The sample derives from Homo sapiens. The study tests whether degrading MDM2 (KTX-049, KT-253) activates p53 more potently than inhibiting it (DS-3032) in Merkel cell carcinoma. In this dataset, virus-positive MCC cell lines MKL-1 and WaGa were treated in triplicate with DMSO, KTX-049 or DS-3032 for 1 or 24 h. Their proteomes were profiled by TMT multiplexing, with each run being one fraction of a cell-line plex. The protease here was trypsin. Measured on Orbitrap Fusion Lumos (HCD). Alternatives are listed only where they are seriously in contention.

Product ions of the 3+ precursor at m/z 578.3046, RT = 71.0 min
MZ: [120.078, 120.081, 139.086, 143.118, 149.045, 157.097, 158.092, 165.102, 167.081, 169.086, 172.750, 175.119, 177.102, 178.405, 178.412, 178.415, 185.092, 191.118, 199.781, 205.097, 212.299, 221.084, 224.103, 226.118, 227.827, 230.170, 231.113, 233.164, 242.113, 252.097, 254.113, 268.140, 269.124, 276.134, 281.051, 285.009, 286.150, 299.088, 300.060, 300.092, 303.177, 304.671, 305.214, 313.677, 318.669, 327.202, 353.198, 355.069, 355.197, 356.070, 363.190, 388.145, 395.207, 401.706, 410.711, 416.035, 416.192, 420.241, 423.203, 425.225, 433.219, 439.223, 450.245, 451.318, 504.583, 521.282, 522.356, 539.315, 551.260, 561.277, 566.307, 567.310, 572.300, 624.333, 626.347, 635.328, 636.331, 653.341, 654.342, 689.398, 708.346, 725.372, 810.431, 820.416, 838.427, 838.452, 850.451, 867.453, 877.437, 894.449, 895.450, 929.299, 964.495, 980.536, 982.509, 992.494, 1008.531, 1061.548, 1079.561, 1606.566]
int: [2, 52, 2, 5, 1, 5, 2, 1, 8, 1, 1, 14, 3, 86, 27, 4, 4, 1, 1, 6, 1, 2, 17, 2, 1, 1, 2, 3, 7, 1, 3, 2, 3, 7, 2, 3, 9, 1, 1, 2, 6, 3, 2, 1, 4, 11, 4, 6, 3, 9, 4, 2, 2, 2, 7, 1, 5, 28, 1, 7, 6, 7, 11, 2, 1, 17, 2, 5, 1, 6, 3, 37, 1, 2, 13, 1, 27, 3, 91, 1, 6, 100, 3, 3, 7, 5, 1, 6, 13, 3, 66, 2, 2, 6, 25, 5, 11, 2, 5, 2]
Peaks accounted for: y1 +R (175.12) | y2 +Q (303.18) | y3 +F (450.25) | y4 +A (521.28) | y6 +FG (725.37) | y6^2+ (363.19) | y7 +I (838.45) | y9 +SG (982.51) | y10 +P (1079.56) | b1 +[TMTpro]-D (420.24) | b2 +F (567.31) | b3 +S (654.34) | b5 +PS (838.43) | b6 +G (895.45) | b7 +I (1008.53) | y1-NH3 (158.09) | y2-NH3 (286.15) | y3-NH3 (433.22) | y5-NH3 (561.28) | y6-NH3 (708.35) | y9-H2O (964.50) | y10-H2O (1061.55) | b3-H2O (636.33) | b5-H2O (820.42) | b6-H2O (877.44) | a2 (539.32) | a3 (626.35) | a5 (810.43) | a6 (867.45) | a7 (980.54) | parent-H2O^3+ (572.30) | SP-CO internal (157.10) | SP-H2O internal (167.08) | FG-CO internal (177.10) | SP internal (185.09) | FG internal (205.10) | PSG-H2O internal (224.10) | PSG internal (242.11) | FQ internal (276.13) | PSGI internal (355.20) | FGAF internal (423.20) | immonium F (120.08) | cleaved tag (305.21)
Peptide call: [TMTpro]-DFSPSGIFGAFQR
Confidence in the match: high, 99%
Could also be: n/a
Calculated monoisotopic mass: 1731.8905 Da
Matched intensity: 71%
Bonds covered: 11 of 12
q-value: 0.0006
Order not shown by the fragments: F8-G9